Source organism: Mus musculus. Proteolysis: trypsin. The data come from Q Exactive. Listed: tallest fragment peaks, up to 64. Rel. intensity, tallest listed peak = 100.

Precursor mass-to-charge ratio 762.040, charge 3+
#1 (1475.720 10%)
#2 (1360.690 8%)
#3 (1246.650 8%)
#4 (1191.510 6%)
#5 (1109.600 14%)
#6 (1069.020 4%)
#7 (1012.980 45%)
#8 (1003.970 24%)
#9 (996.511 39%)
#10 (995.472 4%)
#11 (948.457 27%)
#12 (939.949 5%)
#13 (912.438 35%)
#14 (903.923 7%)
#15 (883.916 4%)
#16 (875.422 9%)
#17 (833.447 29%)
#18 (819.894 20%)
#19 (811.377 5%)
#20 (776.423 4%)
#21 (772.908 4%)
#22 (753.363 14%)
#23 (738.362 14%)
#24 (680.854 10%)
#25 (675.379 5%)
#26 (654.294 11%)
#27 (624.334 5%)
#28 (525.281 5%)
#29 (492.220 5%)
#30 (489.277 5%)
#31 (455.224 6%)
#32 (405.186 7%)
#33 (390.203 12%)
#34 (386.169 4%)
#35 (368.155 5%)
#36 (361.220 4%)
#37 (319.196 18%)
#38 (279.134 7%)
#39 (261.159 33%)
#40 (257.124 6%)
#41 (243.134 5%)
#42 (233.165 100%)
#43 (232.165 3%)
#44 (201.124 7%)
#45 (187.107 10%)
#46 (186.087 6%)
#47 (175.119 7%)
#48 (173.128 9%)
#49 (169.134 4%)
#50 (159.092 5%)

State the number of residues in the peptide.
The peptide has 20 residues.

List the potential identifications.
FIEAGQYN(deam)NHLYGTSVQSVR [95%]

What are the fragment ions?
175.119 = y1 | 186.087 = internal GQ | 187.107 = internal SV | 233.165 = a2 | 243.134 = internal IE | 257.124 = internal AGQ | 261.159 = b2 | 361.220 = y3 | 386.169 = internal EAGQ | 390.203 = b3 | 489.277 = y4 | 675.379 = y6 | 680.854 = y12^2 | 738.362 = y13^2 | 776.423 = y7 | 811.377 = y14-17^2 | 819.894 = y14^2 | 833.447 = y8 | 875.422 = y15-17^2 | 883.916 = y15^2 | 903.923 = y16-17^2 | 912.438 = y16^2 | 996.511 = y9 | 1003.970 = y18-17^2 | 1069.020 = y19^2 | 1109.600 = y10 | 1246.650 = y11 | 1360.690 = y12 | 1475.720 = y13

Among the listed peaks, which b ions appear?
b2 and b3.

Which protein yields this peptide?
Disks large homolog 1 (Dlg1, Q811D0), residues 779 to 798.

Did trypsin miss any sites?
Missed cleavages: none.